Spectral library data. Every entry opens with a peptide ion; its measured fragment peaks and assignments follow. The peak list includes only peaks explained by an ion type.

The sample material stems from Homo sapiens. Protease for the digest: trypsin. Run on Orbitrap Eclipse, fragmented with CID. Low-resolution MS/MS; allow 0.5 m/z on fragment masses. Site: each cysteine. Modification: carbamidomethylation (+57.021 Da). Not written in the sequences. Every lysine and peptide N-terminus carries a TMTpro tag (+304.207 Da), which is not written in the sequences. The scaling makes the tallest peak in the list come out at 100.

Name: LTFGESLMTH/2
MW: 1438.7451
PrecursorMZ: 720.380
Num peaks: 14
388.25 13 y3
418.26 13 b1
588.30 19 y5
666.44 12 b3
711.24 66 p-H2O^2
921.49 25 y8
939.56 24 b6
1034.59 23 b7-H2O
1052.66 46 b7
1183.69 51 b8
1184.68 19 b8 iso1
1266.74 21 b9-H2O
1284.72 100 b9
1285.73 25 b9 iso1
How sure: 99%

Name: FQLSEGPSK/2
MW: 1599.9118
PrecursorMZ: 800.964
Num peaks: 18
451.27 30 y1
452.27 33 b1
538.46 14 y2
580.35 38 b2
635.42 39 y3
692.48 100 y4
780.42 39 b4
781.30 18 b4 iso1
792.01 32 p-H2O^2
821.52 26 y5
891.48 16 b5-H2O or y6-NH3
908.51 60 y6
909.50 85 b5
910.53 20 b5 iso1
966.55 34 b6
1021.60 29 y7
1132.63 20 b8-H2O or y8-NH3
1149.61 29 y8
How sure: 99%

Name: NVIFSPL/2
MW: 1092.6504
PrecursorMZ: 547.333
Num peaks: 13
229.18 39 y2
316.19 15 y3
463.26 9 y4
464.37 2 y4 iso1
518.36 2 b2
538.43 27 p-H2O^2
631.43 15 b3
632.46 2 b3 iso1
778.52 28 b4
779.51 6 b4 iso1
847.53 3 b5-H2O
865.55 100 b5
866.54 19 b5 iso1
How sure: 90%
Other possibilities: NVLFSPI | 10%

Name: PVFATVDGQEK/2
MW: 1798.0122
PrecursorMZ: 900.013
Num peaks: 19
451.33 44 y1
501.39 25 b2
580.43 17 y2
648.41 36 b3
719.46 42 b4
765.44 99 y4
766.46 18 y4 iso1
820.58 30 b5
880.48 38 y5
891.18 25 p-H2O^2
919.63 16 b6
979.55 22 y6
1034.61 100 b7
1035.63 21 b7 iso1
1080.64 37 y7
1151.68 31 y8
1219.63 19 b9
1298.69 42 y9
1348.69 38 b10
How sure: 99%

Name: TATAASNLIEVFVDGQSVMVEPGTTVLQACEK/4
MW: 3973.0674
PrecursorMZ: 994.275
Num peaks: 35
451.32 18 y1
580.39 11 y2
639.03 40 b10^2
688.55 73 b11^2
740.43 42 y3
741.45 14 y3 iso1
754.64 100 y11^2
762.11 43 b12^2
811.58 77 y4
812.51 19 y4 iso1
819.16 79 y12^2
868.66 40 y13^2
934.29 57 y14^2
939.51 16 y5
961.78 16 b16^2
1005.32 12 b17^2
1027.34 22 y16^2
1034.60 11 b8
1045.88 74 b18-H2O^2
1052.61 24 y6
1053.57 11 y6 iso1
1054.73 14 b18^2
1091.20 11 y17^2
1119.89 57 y18^2
1147.67 23 b9
1148.72 15 b9 iso1
1169.91 69 b20^2
1177.33 31 y19^2
1226.58 18 y20^2
1276.70 14 b10
1300.39 25 y21^2
1375.83 36 b11
1376.80 22 b11 iso1
1507.79 11 y11
1522.87 11 b12
How sure: 99%